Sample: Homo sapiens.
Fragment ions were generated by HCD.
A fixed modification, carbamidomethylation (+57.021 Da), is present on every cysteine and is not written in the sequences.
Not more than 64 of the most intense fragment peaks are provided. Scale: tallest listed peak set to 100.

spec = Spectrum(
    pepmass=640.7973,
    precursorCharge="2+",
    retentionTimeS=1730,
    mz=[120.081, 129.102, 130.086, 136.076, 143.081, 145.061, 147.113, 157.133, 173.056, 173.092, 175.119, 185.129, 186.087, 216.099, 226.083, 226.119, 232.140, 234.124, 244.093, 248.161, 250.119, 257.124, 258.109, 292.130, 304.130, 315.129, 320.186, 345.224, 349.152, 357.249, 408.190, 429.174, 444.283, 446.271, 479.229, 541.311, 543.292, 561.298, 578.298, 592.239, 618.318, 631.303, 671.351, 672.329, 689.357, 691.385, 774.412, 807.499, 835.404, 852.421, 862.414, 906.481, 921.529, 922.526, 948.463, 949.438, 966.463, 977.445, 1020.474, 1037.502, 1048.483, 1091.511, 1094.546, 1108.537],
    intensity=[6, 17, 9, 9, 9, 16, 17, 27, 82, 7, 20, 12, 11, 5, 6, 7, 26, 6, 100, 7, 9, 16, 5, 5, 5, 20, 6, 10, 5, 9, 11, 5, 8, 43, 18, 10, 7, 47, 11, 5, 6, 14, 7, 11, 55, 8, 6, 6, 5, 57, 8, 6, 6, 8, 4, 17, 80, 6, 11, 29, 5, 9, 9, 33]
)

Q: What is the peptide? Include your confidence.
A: (+43.01)-EAANYQDTIGR [firm]

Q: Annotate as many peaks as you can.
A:
mz,ion
136.08,Y immonium
143.08,internal AA
145.06,a1
173.06,b1
175.12,y1
186.09,internal AN
216.10,a2
226.08,b2-H2O
232.14,y2
244.09,b2
257.12,internal AAN
292.13,internal YQ
315.13,b3
345.22,y3
349.15,internal ANY
429.17,b4
446.27,y4
543.29,y5-H2O
561.30,y5
592.24,b5
671.35,y6-H2O
672.33,y6-NH3
689.36,y6
852.42,y7
949.44,y8-NH3
966.46,y8
1020.47,y9-NH3
1037.50,y9
1091.51,y10-NH3
1108.54,y10
Likely also present: ALSTSQLVACTK [z=2] - y1 147.11, b2 185.13, y2 248.16, y3 408.19, y4 479.23, y5 578.30, y6 691.39, y10 1094.55